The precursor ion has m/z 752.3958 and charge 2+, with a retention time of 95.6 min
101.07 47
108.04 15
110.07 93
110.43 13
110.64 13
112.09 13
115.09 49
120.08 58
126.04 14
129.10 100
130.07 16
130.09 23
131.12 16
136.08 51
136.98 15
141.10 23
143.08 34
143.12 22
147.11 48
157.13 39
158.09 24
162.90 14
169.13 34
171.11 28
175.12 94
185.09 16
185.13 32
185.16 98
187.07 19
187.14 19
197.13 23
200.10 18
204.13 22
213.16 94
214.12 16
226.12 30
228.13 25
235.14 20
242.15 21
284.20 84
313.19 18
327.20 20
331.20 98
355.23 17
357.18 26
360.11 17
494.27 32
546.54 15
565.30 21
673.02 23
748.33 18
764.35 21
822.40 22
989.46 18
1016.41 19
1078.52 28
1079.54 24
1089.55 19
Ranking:
* LVAAAGAQAADAYPSK, 99%
Modified residues: none
Molecular formula: C66H106N18O22
Calculated mass: 1502.7729 Da
Share of listed intensity explained: 43%
Bond coverage: 8 of 15
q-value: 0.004
Source protein: Tripartite tricarboxylate transporter family receptor (L490_3873, A0ABR4RAC9)
Protein's organism: Bordetella bronchiseptica
Neutral mass: 1502.777 Da
Explained peaks:
129.10  y1-H2O
185.16  a2
331.20  y3
213.16  b2
284.20  b3
136.08  immonium Y
147.11  y1
101.07  immonium Q
1078.52  y11
130.09  y1-NH3
822.40  y8
565.30  y5
242.15  internal VAA
313.19  y3-H2O
200.10  internal AAG
355.23  b4
214.12  internal AAA

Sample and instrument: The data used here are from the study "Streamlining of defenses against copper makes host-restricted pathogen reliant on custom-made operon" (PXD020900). Taxon: Bordetella bronchiseptica. Recorded for this sample: material: cells; medium: Stainer-Scholte medium. Proteins were digested with trypsin. The measurements were made on Q Exactive.